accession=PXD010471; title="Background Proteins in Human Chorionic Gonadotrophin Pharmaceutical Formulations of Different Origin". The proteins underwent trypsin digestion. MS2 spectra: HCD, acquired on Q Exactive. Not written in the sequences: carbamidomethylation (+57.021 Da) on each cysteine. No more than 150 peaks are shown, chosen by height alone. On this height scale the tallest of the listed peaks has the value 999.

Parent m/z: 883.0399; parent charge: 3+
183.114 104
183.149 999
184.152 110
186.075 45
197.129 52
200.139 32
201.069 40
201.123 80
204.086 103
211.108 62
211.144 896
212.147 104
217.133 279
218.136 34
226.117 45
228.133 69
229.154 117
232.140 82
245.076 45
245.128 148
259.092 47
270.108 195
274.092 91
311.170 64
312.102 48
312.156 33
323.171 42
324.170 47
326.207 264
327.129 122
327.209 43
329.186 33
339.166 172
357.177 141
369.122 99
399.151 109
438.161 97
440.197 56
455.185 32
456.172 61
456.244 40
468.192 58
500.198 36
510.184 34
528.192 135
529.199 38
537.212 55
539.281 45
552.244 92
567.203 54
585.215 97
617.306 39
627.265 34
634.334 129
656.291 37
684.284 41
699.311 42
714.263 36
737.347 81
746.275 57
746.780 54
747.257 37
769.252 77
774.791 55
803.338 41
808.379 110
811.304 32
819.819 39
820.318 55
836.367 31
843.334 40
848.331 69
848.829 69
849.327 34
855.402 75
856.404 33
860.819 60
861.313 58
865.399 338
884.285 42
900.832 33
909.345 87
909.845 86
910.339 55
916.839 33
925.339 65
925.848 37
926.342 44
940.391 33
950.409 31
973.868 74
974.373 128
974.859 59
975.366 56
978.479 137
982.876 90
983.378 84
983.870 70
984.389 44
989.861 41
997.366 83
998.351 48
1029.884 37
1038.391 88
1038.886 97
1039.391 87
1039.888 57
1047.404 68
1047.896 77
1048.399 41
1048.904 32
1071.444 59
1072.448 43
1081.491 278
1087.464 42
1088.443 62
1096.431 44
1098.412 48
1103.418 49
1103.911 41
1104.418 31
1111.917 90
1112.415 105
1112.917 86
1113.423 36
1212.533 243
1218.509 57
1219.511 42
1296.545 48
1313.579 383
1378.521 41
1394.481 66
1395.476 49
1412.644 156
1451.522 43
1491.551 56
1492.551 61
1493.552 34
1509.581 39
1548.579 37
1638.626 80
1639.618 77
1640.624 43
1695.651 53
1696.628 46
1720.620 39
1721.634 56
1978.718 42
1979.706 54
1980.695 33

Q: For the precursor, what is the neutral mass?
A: First m/z − 1.00728, then × 3: 2646.098 Da.

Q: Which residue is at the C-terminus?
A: Proline, i.e. P.

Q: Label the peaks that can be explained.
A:
229.154 → y2 +LP
326.207 → y3 +P
855.402 → y8
245.128 → b2 +FP
699.311 → b6
836.367 → b7 +H
950.409 → b8 +N
1087.464 → b9 +H
1218.509 → b10 +M
1378.521 → b11 +C
1509.581 → b12 +M
1638.626 → b13 +E
819.819 → b13(2+)
1695.651 → b14 +G
848.331 → b14(2+)
982.876 → b17(2+) +PGD
1047.404 → b18(2+) +E
1111.917 → b19(2+) +E
211.144 → y2-18
324.170 → b3-18
1491.551 → b12-18
1492.551 → b12-17
746.275 → b12-18(2+)
811.304 → b13-17(2+)
916.839 → b16-17(2+)
973.868 → b17-18(2+)
974.373 → b17-17(2+)
1038.391 → b18-18(2+)
1103.418 → b19-17(2+)
217.133 → a2
270.108 → internal-PGD
323.171 → internal-PPQ
327.129 → internal-GPGD
399.151 → internal-PGDE
455.185 → internal-PQND
528.192 → internal-PGDEE
552.244 → internal-PPQND
627.265 → internal-PGDEEV
212.147 → y2-18 iso1
218.136 → a2 iso1
327.209 → y3 iso1
529.199 → internal-PGDEE iso1
746.780 → b12-18(2+) iso1
820.318 → b13(2+) iso1
848.829 → b14(2+) iso1
849.327 → b14(2+) iso2
856.404 → y8 iso1
983.378 → b17(2+) iso1
1038.886 → b18-18(2+) iso1
1039.391 → b18-18(2+) iso2
1039.888 → b18-18(2+) iso3
1103.911 → b19-17(2+) iso1
1104.418 → b19-17(2+) iso2
1112.415 → b19(2+) iso1
1112.917 → b19(2+) iso2
1113.423 → b19(2+) iso3
1219.511 → b10 iso1
1493.552 → b12-17 iso1
1639.618 → b13 iso1
1640.624 → b13 iso2

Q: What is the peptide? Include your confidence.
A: FPPQNDHNHMCMEGPGDEEVPLP - high, 99%